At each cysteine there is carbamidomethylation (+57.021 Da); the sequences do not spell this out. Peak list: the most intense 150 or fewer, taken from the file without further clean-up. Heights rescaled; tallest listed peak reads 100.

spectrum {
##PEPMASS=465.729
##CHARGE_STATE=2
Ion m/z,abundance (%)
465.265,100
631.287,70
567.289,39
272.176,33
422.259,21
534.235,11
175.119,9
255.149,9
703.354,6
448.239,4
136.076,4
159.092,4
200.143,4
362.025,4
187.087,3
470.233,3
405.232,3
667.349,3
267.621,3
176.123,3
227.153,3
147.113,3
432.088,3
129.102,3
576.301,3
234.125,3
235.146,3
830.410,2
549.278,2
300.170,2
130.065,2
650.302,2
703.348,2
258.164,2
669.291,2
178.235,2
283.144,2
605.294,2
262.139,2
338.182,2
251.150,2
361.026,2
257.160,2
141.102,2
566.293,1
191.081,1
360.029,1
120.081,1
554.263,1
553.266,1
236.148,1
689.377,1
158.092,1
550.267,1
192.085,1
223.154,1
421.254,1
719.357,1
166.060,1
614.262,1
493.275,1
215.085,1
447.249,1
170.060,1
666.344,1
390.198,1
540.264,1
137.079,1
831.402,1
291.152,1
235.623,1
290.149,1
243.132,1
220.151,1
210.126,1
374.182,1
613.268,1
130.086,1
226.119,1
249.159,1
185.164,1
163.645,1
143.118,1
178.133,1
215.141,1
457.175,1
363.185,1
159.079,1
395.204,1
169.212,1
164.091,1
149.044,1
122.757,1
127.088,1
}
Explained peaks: 175.119 y1 +R, 290.149 y2 +D, 534.235 y4 +PM(ox), 267.621 y4²⁺, 631.287 y5 +P, 300.170 b2 +WI, 158.092 y1-NH3, 470.233 y4-CH4SO, 235.623 y4-CH4SO²⁺, 567.289 y5-CH4SO, 614.262 y5-NH3, 272.176 a2, 457.175 PPM(ox)D internal, 159.092 immonium W, 176.123 y1 13C
Possible sequences:
* WIPPM(ox)DR | 0.80
Neutral mass: 929.443 Da

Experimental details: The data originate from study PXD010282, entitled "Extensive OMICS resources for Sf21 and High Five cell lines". Species in the dataset: Spodoptera frugiperda and Trichoplusia ni. The sample: strain: High Five; material: cells; extract: tryptic peptides, high pH reversed-phase prefractionated; method: MaxQuant Andromeda peak list, HCD FTMS. Peptides were generated by digestion with trypsin. The software merged each recognised isotope cluster into one peak at charge 1.